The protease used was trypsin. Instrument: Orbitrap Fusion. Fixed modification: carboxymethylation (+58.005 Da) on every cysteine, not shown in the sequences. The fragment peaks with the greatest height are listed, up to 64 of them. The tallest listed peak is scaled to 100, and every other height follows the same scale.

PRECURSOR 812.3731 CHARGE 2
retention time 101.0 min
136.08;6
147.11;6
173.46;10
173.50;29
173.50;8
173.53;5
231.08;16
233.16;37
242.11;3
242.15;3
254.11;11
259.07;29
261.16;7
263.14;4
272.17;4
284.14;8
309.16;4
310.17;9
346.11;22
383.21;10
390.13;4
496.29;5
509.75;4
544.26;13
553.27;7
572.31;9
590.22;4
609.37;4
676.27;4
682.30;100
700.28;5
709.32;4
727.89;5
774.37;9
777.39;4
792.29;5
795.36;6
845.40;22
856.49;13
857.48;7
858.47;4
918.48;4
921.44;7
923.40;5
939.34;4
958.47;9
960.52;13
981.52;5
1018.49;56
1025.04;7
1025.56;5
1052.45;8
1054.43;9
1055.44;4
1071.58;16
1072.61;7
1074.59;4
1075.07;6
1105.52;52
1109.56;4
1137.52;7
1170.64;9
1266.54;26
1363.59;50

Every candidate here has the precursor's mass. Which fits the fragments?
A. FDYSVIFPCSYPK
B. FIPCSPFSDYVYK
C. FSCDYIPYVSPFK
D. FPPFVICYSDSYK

Choose B, FIPCSPFSDYVYK.

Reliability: almost certain, 99%
Fragment matches: 147.11 = y1; 310.17 = y2; 572.31 = y4; 774.37 = y6; 921.44 = y7; 1018.49 = y8; 509.75 = y8²⁺; 1105.52 = y9; 553.27 = y9²⁺; 1266.54 = y10; 1363.59 = y11; 682.30 = y11²⁺; 261.16 = b2; 544.26 = y9-H2O²⁺; 233.16 = a2; 231.08 = PC-CO internal; 259.07 = PC internal; 263.14 = YV internal; 346.11 = PCS internal; 590.22 = PCSPF internal; 709.32 = PFSDYV internal; 136.08 = imm Y